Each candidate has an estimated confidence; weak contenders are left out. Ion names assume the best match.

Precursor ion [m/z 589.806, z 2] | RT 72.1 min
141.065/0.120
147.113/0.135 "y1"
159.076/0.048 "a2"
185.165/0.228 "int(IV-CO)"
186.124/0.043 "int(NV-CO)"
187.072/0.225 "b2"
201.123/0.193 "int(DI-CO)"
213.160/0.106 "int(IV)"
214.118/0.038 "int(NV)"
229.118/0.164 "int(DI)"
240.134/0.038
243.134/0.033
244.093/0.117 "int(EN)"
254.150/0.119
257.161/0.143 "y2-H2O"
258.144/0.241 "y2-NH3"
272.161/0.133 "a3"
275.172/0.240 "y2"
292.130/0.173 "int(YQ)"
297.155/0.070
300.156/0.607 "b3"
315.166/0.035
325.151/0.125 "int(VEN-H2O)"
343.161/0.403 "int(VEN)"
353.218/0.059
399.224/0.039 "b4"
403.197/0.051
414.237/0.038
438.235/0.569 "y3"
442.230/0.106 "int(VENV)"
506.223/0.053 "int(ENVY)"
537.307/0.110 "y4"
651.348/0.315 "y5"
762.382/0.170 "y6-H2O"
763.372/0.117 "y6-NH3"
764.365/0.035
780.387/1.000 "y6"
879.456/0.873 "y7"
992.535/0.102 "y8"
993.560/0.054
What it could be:
  ADIVENVYQK (almost certain, 99%)
Modified residues: none
Backbone bonds with an ion: 8 of 9
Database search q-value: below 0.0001
Source protein: Integration host factor subunit alpha (ihfA, Q6MMJ0)
Residues: 4-13
Species: Bdellovibrio bacteriovorus
Residues whose order the peaks leave open: A1-D2

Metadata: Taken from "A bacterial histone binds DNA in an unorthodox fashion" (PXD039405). Recorded for this sample: organism: Bdellovibrio bacteriovorus; material: cells; extract: whole cell extract; method: Q Exactive, HCD, 120 min gradient. Peptides were produced with trypsin as the protease. Fragmentation: HCD.